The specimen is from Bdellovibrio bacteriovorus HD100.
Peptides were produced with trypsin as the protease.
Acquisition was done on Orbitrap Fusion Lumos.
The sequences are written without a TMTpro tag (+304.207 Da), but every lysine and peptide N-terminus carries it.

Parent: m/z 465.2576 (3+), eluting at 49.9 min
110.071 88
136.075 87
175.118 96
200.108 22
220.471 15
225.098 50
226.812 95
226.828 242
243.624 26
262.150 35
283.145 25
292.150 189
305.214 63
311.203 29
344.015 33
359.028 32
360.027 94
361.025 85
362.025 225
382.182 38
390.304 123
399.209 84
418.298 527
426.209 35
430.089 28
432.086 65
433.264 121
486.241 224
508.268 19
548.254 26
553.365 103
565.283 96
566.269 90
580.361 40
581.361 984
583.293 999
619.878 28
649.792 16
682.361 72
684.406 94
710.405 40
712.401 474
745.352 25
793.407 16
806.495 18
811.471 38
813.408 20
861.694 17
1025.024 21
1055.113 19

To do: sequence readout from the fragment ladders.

Charge 3+ and m/z 465.2576 put the neutral mass of the precursor at 1392.751 Da.

y ladder from the C-terminus, baseline water + proton = 19.018:
y1 175.118: +156.100 = R
y2 262.150: +87.032 = S
y3 399.209: +137.059 = H
y4 486.241: +87.032 = S
y5 583.293: +97.052 = P
y6 682.361: +99.068 = V
y7 813.408: +131.047 = M
Last y ion to MH+: 580.35 = a mass that would fit L/I + Y, after taking off the terminal +304.21

Start at 1.007 (a proton) and follow the b series from the N-terminus:
b1 418.298: +417.291 = L/I with the terminal +304.21
b2 581.361: +163.063 = Y
b3 712.401: +131.040 = M
b4 811.471: +99.070 = V

The assignment is IYMVPSHSR, and calculation gives its mass as 1392.751 Da. Caveat: nothing in these steps tells L from I.

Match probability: 0.99
Labelled peaks: 583.29 (y5), 581.36 (b2), 418.30 (b1), 712.40 (b3), 486.24 (y4), 292.15 (y5 2+), 390.30 (a1), 553.37 (a2), 565.28 (y5-H2O), 175.12 (y1), 684.41 (a3), 566.27 (y5-NH3), 110.07 (immonium H), 136.08 (immonium Y), 399.21 (y3), 682.36 (y6), 305.21 (cleaved tag), 225.10 (int(SH)), 382.18 (y3-NH3), 811.47 (b4), 262.15 (y2), 243.62 (y4 2+), 283.15 (y5-H2O 2+), 200.11 (y3 2+), 813.41 (y7)